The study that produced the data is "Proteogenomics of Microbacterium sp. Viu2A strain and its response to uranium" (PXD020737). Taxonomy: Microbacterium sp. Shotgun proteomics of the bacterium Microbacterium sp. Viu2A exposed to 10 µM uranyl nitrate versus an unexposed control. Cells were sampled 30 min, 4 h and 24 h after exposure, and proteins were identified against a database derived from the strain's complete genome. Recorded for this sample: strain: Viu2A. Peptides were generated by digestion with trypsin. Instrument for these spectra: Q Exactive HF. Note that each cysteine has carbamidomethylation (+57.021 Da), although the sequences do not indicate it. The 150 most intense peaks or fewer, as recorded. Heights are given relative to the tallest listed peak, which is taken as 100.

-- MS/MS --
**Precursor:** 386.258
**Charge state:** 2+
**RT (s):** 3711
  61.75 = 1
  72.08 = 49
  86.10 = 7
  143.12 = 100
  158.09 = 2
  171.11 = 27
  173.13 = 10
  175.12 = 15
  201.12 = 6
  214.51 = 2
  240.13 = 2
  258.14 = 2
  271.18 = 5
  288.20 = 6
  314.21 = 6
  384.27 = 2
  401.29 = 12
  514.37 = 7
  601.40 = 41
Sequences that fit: {"AVSLLLR": "99%"}
Modifications: none | Formula: C35H66N10O9 | Calculated monoisotopic mass: 770.5014 Da | Matched intensity: 99% | Observed mass: 770.501 Da | Order taken from the database: A1-V2
Peak assignments:
143.12	a2
72.08	Imm-V
601.40	y5
171.11	b2
175.12	y1
401.29	y3
173.13	int(SL-CO)
86.10	Imm-L/I
514.37	y4
201.12	int(SL)
288.20	y2
314.21	int(SLL)
271.18	y2-NH3
258.14	b3
158.09	y1-NH3
240.13	b3-H2O
384.27	y3-NH3